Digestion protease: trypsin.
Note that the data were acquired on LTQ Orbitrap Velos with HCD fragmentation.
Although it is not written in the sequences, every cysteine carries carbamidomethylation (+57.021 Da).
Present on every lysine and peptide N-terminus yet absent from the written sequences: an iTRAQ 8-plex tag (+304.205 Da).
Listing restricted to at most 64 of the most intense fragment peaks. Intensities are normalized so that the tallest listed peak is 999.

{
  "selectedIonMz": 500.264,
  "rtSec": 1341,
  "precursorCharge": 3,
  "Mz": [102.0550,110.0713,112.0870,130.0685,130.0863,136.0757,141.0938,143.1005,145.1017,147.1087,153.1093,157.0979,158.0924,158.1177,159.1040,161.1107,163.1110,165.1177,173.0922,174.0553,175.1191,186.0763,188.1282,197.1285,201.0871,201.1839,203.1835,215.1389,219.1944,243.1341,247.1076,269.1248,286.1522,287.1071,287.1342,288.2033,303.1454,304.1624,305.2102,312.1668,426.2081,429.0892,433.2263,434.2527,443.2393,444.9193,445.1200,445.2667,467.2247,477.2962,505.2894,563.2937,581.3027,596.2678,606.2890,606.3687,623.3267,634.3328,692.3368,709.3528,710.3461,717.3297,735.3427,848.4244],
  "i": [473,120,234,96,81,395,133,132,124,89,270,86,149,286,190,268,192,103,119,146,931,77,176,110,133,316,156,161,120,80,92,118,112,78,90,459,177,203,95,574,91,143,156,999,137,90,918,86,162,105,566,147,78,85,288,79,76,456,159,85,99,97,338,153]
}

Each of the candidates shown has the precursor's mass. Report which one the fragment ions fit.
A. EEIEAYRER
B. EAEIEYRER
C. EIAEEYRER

B, i.e. EAEIEYRER.

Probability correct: 0.99
Fragment ions: imm E (102.06), imm R-NH3 (112.09), imm Y (136.08), y1-NH3 (158.09), int(AE-CO) (173.09), y1 (175.12), int(AE) (201.09), int(EI-CO) (215.14), int(EI) (243.13), y2-H2O (286.15), y2-NH3 (287.13), y2 (304.16), tag ion (305.21), y4++ (312.17), y6++ (433.23), b1 (434.25), y3-NH3 (443.24), a2 (477.30), b2 (505.29), y4-NH3 (606.29), y4 (623.33), b3 (634.33), y5-NH3 (735.34), y6-NH3 (848.42)